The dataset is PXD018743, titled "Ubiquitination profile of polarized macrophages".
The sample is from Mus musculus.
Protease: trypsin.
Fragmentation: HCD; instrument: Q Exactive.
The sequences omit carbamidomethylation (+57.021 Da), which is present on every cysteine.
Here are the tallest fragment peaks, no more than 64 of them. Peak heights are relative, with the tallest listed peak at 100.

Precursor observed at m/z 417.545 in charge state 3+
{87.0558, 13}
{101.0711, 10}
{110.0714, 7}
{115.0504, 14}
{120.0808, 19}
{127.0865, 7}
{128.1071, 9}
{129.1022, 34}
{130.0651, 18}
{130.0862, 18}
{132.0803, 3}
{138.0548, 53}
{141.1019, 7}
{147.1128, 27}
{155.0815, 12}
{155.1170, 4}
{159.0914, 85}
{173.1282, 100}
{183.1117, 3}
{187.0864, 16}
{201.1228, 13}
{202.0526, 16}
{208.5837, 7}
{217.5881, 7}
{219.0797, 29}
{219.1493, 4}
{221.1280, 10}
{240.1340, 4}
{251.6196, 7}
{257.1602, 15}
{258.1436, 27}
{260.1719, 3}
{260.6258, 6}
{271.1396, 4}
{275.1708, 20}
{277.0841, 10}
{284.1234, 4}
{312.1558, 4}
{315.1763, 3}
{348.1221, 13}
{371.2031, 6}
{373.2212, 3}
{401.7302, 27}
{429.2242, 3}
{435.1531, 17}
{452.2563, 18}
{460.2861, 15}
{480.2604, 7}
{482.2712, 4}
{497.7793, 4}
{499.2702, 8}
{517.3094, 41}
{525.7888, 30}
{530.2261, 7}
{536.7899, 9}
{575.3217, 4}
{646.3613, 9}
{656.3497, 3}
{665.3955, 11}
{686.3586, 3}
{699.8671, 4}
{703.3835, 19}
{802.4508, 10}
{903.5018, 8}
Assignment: AM(ox)ESIWK(gg)QK - 99%
Explained intensity: 43% | Protein: Neutrophil cytosol factor 2 (Ncf2, O70145) | Location: 162-170 | Residues the ladder does not order: A1-M2
Assignments: 101.0711 -> immonium Q; 129.1022 -> y1-H2O; 130.0862 -> y1-NH3; 147.1128 -> y1; 155.0815 -> b2-CH4SO; 159.0914 -> immonium W; 219.0797 -> b2; 257.1602 -> y2-H2O; 258.1436 -> y2-NH3; 275.1708 -> y2; 284.1234 -> b3-CH4SO; 348.1221 -> b3; 435.1531 -> b4; 452.2563 -> y6^2; 517.3094 -> y3; 530.2261 -> b5-H2O; 686.3586 -> y4-NH3; 703.3835 -> y4; 903.5018 -> y6